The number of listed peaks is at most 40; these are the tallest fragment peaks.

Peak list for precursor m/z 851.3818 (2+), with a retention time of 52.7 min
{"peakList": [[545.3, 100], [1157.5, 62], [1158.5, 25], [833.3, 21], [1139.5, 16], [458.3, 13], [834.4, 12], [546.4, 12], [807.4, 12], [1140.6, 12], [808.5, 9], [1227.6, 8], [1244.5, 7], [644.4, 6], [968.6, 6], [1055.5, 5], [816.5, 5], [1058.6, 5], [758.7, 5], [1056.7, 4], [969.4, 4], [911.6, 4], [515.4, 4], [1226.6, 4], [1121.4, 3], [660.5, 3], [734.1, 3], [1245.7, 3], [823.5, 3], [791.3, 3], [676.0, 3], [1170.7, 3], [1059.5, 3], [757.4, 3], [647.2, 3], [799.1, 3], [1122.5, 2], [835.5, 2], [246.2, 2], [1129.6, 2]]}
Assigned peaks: {"y2": 246.2, "y4": 458.3, "y5": 545.3, "y5 13C": 546.4, "y6": 644.4, "b6": 647.2, "y7": 757.4, "b8": 791.3, "y9": 911.6, "y10": 968.6, "y10 13C": 969.4, "y11": 1055.5, "y11 13C": 1056.7, "b11": 1058.6, "b11 13C": 1059.5, "b12-H2O": 1139.5, "b12-H2O 13C": 1140.6, "b12": 1157.5, "b12 13C": 1158.5, "y12": 1170.7, "b13-H2O": 1226.6, "b13": 1244.5, "b13 13C": 1245.7}
Ranked matches: {"DAC[Carbamidomethyl]QGDSGGPLVSPDAR": 0.99}
Precursor mass error: +3.9 ppm
Matched intensity: 75%
Bond coverage: 9 of 16
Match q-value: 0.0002
Precursor neutral mass: 1700.749 Da
Order taken from the database: D1-G5, G9-P10, P14-D15, A16-R17

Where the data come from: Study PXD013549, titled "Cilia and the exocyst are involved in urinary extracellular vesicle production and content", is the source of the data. The sample was prepared from Canis lupus familiaris. EVs from conditioned medium isolated by differential ultracentrifugation (143,000 x g); reduced, alkylated, trypsin-digested with deoxycholate, Strata-X cleanup; nano-LC C18 5–50% acetonitrile gradient on Orbitrap Elite. Proteins were cut into peptides with trypsin. The measurements were made on LTQ Orbitrap Elite. Fragment masses are of low resolution, good to about 0.5 m/z.